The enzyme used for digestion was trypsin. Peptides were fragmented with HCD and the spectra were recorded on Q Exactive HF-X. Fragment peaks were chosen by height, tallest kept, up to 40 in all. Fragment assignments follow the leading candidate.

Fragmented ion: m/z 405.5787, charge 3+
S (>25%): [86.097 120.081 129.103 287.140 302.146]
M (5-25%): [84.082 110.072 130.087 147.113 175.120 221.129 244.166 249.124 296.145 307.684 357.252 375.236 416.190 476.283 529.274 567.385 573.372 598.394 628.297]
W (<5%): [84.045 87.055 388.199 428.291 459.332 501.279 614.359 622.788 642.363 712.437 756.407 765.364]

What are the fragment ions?
147.113 is y1; 459.332 is y4; 573.372 is y5; 416.190 is b4; 529.274 is b5; 642.363 is b6; 756.407 is b7; 129.103 is y1-H2O; 130.087 is y1-NH3; 501.279 is a5; 84.082 is Imm-K-NH3; 86.097 is Imm-L/I; 87.055 is Imm-N

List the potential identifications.
SGRDLINLAKK
Probability correct: 99%